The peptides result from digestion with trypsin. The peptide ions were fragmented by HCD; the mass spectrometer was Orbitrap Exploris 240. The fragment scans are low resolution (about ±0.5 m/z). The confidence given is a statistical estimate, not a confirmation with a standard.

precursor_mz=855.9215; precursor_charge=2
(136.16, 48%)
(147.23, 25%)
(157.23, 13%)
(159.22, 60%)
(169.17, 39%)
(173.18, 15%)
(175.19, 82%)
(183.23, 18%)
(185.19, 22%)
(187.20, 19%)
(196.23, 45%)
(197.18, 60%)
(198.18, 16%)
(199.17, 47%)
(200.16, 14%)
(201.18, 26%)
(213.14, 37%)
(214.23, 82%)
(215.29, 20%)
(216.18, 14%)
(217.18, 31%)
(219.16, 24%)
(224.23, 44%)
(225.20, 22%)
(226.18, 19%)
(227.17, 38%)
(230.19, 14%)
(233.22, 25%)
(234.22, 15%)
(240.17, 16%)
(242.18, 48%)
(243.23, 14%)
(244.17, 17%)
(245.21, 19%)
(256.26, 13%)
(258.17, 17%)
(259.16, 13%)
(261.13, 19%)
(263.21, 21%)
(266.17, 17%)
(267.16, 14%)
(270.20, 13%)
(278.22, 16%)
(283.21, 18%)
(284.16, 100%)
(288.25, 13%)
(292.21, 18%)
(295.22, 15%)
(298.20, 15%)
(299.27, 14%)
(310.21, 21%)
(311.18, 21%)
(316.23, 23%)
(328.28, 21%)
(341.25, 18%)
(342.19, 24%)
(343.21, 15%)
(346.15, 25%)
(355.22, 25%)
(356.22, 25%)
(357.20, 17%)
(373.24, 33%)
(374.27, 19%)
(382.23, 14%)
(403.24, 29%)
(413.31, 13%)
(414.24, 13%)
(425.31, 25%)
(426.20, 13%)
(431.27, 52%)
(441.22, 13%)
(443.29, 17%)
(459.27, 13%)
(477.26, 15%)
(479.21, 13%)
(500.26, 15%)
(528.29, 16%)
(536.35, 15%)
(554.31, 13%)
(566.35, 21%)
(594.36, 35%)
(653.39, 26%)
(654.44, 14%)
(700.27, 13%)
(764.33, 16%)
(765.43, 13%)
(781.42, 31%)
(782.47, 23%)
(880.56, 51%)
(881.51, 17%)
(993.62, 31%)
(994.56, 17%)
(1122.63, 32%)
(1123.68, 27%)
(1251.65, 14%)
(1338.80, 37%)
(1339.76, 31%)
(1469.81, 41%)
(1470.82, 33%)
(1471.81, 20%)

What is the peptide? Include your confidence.
QLMSEEIVQSYIDR
Chance of being right: 0.99

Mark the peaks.
Y immonium at 136.16 | y1-H2O at 157.23 | y1 at 175.19 | a2 at 214.23 | b2-H2O at 224.23 | b2 at 242.18 | b3-H2O at 355.22 | b3 at 373.24 | y3 at 403.24 | b4-NH3 at 443.29 | y4 at 566.35 | y5 at 653.39 | y5 isotope at 654.44 | b6-H2O at 700.27 | y6 at 781.42 | y7 at 880.56 | y7 isotope at 881.51 | y8 at 993.62 | y8 isotope at 994.56 | y9 at 1122.63 | y9 isotope at 1123.68 | y10 at 1251.65 | y11 at 1338.80 | y11 isotope at 1339.76 | y12 at 1469.81 | y12 isotope at 1470.82

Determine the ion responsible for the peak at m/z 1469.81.
Ion: y12. m/z: 1469.81. Corresponds to the last 12 residues (MSEEIVQSYIDR), charge 1+.

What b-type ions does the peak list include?
b2 and b3.

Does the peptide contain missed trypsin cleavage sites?
Count: 0.

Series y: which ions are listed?
y1, y3, y4, y5, y6, y7, y8, y9, y10, y11 and y12.